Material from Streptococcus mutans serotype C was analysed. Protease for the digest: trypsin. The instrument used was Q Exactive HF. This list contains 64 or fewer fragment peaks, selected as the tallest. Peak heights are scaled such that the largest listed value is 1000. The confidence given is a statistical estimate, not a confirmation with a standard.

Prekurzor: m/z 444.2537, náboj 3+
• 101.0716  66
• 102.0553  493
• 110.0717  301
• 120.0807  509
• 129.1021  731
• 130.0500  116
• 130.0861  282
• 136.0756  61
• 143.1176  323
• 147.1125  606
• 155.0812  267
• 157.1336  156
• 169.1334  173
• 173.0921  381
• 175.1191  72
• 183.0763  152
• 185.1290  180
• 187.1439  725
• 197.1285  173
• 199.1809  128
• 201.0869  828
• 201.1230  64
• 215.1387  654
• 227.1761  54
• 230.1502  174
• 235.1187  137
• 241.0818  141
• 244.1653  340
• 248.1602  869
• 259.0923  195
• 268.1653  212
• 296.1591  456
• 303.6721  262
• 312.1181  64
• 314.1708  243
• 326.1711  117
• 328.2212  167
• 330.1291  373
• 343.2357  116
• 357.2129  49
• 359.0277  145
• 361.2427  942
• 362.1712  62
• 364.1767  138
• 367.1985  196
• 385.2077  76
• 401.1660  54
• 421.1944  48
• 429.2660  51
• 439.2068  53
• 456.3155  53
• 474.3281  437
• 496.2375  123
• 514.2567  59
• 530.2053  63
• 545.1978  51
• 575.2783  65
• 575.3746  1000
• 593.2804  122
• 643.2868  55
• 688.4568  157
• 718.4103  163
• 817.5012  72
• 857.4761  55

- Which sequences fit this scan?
  EAIAEEITILTK
Estimated confidence: very high, 99%

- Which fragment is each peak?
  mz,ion
102.0553,a1
129.1021,y1-H2O
130.0861,y1-NH3
147.1125,y1
157.1336,internal-AI-CO
173.0921,a2
183.0763,b2-H2O
185.1290,internal-AI
187.1439,internal-IT-CO
197.1285,internal-IT-H2O
199.1809,internal-IL-CO
201.0869,b2
215.1387,internal-IT
227.1761,internal-IL
230.1502,y2-H2O
241.0818,internal-EE-H2O
248.1602,y2
259.0923,internal-EE
296.1591,b3-H2O
312.1181,internal-AEE-H2O
314.1708,b3
328.2212,internal-ITI
330.1291,internal-AEE
343.2357,y3-H2O
357.2129,a4
361.2427,y3
367.1985,b4-H2O
385.2077,b4
456.3155,y4-H2O
474.3281,y4
496.2375,b5-H2O
575.3746,y5
643.2868,b6
688.4568,y6
817.5012,y7